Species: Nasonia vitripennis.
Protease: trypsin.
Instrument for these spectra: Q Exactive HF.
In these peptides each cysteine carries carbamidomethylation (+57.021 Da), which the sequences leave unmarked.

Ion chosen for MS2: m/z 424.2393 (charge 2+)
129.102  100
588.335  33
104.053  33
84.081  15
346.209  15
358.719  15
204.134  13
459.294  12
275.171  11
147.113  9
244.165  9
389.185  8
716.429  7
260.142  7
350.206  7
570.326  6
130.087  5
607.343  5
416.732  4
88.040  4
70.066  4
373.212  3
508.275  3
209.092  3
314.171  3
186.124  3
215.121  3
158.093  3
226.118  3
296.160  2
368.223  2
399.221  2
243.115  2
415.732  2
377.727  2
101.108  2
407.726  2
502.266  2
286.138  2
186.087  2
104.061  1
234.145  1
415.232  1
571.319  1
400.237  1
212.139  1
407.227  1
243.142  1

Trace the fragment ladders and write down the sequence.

From precursor m/z 424.2393 and charge 2+, the neutral mass comes to 846.464 Da.

y-ion ladder, read starting at the C-terminus, from H2O plus a proton (19.018):
y1 147.113: +128.095 = K
y2 204.134: +57.021 = G
y3 275.171: +71.037 = A
y4 346.209: +71.038 = A
y5 459.294: +113.085 = L/I
y6 588.335: +129.041 = E
y7 716.429: +128.094 = K
From the last y ion up to MH+: 131.04 = M

b ladder (N-terminus first), start = proton (1.007):
b2 260.142: +259.135 = maybe K + M; order not shown
b3 389.185: +129.043 = E
b4 502.266: +113.081 = L/I

Match: MKEIAAGK, calculated mass 846.463 Da. The masses do not tell L from I, so that choice is not read from the ladders.

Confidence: very strong, 99%
Annotation: 84.08 imm(K-NH3), 101.11 imm(K), 104.05 imm(M), 129.10 y1-H2O, 130.09 y1-NH3, 147.11 y1, 186.12 y2-H2O, 204.13 y2, 243.12 b2-NH3, 260.14 b2, 275.17 y3, 296.16 int(EIA-H2O), 314.17 int(EIA), 346.21 y4, 350.21 y7-NH3^2+, 358.72 y7^2+, 389.19 b3, 415.23 parent-H2O^2+, 459.29 y5, 502.27 b4, 570.33 y6-H2O, 588.34 y6, 716.43 y7